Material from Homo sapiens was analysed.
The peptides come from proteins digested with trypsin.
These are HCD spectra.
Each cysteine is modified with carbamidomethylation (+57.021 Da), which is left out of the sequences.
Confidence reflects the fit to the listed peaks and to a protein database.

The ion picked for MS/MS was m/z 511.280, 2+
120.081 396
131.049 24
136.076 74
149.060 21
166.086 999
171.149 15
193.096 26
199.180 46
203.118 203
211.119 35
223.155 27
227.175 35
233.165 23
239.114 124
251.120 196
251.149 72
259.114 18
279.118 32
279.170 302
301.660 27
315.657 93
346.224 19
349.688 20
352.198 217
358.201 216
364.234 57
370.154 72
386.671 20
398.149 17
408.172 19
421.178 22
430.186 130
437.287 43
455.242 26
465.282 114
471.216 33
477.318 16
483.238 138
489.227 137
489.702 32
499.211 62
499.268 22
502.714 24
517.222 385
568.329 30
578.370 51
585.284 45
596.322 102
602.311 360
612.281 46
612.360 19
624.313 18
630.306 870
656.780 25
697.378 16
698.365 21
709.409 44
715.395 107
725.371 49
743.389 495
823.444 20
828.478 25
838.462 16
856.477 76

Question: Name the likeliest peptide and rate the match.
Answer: FMTHLILF 0.98

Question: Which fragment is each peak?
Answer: 120.081 imm(F), 166.086 y1, 199.180 int. LI-CO, 211.119 int. TH-CO, 223.155 int. HL-CO, 227.175 int. LI, 239.114 int. TH, 251.120 a2, 251.149 int. HL, 259.114 b4(2+), 279.118 b2, 279.170 y2, 315.657 b5(2+), 352.198 int. THL, 364.234 int. HLI, 370.154 int. MTH, 465.282 int. THLI, 477.318 int. HLIL, 483.238 int. MTHL, 489.227 a4, 499.211 b4-H2O, 517.222 b4, 602.311 a5, 630.306 b5, 715.395 a6, 743.389 b6, 828.478 a7, 838.462 b7-H2O, 856.477 b7

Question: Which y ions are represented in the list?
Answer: y1 and y2.